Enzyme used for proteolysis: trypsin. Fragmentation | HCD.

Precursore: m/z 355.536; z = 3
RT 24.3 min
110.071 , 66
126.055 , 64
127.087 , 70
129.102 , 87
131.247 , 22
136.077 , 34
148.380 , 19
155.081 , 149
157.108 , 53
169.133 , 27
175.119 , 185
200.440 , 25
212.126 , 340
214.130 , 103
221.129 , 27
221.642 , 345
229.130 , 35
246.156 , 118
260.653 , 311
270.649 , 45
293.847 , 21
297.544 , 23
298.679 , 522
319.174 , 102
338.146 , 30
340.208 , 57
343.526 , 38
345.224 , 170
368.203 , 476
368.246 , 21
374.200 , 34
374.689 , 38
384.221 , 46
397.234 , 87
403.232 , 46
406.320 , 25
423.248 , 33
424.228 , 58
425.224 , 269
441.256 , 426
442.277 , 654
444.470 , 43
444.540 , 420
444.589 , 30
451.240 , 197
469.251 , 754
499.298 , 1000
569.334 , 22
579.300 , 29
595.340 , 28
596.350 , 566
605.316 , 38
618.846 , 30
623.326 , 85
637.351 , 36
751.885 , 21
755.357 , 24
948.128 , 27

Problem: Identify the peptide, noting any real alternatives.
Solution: RGPGTPGPVAR (near certain)

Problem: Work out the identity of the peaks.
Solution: 127.087 is internal GP-CO | 155.081 is internal GP | 157.108 is y(1)-H2O | 175.119 is y(1) | 214.130 is b(2) | 221.642 is y(4) 2+ | 229.130 is y(2)-NH3 | 246.156 is y(2) | 298.679 is y(6) 2+ | 340.208 is a(4) | 345.224 is y(3) | 368.203 is b(4) | 441.256 is a(5) | 442.277 is y(4) | 451.240 is b(5)-H2O | 469.251 is b(5) | 499.298 is y(5) | 596.350 is y(6) | 605.316 is b(7)-H2O | 623.326 is b(7)

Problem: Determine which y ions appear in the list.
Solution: y1, y2, y3, y4, y5 and y6.

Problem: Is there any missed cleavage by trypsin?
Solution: Uncut after R1; total 1.

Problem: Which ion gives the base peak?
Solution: The ion at m/z 499.298 is y(5), corresponding to the last 5 residues (GPVAR), charge 1+.

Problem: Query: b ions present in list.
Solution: b2, b4, b5 and b7.